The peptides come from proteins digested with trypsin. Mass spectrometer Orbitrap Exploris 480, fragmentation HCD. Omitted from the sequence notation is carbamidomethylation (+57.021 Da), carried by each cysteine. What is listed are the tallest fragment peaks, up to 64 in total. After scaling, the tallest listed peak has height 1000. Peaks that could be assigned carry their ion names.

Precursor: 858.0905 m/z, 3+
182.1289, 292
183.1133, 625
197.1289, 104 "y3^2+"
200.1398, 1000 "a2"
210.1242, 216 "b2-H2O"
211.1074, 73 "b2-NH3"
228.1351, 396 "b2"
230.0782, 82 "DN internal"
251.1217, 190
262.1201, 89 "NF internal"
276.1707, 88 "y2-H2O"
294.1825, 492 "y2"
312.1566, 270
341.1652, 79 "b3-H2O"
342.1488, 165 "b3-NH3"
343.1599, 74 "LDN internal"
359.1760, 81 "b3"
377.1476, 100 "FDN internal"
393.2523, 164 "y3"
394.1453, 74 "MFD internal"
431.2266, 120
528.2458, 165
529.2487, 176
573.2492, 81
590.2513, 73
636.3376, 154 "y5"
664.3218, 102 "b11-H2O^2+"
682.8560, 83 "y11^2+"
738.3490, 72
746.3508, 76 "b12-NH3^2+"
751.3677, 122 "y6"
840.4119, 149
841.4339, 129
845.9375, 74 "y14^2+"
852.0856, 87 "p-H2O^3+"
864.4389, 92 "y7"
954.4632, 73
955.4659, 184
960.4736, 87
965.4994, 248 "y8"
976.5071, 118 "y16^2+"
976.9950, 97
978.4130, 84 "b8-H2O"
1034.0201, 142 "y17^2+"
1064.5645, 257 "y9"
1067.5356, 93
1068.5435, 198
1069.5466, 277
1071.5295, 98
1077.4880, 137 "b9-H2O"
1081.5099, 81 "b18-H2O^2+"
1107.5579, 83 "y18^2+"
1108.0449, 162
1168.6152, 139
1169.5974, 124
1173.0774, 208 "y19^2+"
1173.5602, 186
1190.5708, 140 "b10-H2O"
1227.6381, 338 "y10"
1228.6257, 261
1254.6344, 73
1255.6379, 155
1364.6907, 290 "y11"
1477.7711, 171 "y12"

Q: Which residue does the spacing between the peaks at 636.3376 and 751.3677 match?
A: The observed gap, 115.0301, agrees with the residue mass of aspartate (D), 115.0269.

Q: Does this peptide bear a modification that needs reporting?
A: None to report.

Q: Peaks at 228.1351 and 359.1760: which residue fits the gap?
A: Gap 131.0409: methionine (M), residue mass 131.0405.

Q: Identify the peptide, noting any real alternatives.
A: QVMFDNFNVLHYVTLDNEVFK (prob. 99%)

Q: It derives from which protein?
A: Uncharacterized protein (101742472, A0A8R2ARY0), residues 173 to 193.

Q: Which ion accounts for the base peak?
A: The ion observed at m/z 200.1398 is a2. It represents the first 2 residues (QV), charge 1+, minus CO.

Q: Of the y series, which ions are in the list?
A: y2, y3, y5, y6, y7, y8, y9, y10, y11, y12, y14, y16, y17, y18 and y19.